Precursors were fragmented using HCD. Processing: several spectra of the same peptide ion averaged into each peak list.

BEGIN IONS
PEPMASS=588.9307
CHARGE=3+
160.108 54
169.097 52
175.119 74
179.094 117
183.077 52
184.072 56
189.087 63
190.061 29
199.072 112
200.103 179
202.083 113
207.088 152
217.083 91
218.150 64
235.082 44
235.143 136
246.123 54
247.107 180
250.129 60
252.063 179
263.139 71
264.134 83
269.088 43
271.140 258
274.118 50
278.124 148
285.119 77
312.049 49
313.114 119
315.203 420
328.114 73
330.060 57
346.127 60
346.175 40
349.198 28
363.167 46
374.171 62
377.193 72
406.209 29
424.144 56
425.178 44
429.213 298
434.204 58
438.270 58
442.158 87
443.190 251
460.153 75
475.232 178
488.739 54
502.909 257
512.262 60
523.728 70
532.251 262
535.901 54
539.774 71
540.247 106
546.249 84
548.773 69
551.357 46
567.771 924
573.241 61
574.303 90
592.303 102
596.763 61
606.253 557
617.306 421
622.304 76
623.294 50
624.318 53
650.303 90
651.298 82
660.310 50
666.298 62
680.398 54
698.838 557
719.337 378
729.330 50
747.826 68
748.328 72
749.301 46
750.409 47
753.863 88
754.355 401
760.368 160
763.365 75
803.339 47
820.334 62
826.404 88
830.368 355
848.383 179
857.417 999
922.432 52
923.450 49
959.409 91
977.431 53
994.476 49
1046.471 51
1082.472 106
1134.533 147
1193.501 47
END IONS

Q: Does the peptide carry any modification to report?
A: Yes, the peptide carries phosphorylation on S7 and carbamidomethylation on C13.

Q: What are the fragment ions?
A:
218.150  y2+
271.140  b3+
315.203  y3+
363.167  AQY internal
406.209  a4+
429.213  y8++
434.204  b4+
475.232  y4+
488.739  y9-H2O++
532.251  y10-H3PO4++
567.771  y11-H3PO4++
574.303  y5+
617.306  y12-H3PO4++
666.298  y12++
698.838  y13-H3PO4++
747.826  y13++
748.328  y13++ iso1
760.368  y7+
803.339  y14-NH3++
857.417  y8+
994.476  y9+
1134.533  y11-H3PO4+

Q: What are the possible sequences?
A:
* AAQYVAS(ph)HPGEVC(cam)PAK - 99%

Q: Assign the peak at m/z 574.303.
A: The peak at m/z 574.303 is assigned to y5+, which represents the last 5 residues (VCPAK), charge 1+.

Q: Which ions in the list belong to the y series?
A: y2, y3, y4, y5, y7, y8, y9, y12 and y13.

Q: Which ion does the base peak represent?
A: m/z 857.417 is assigned as y8+, that is, the last 8 residues (PGEVCPAK), charge 1+.

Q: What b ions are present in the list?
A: b3 and b4.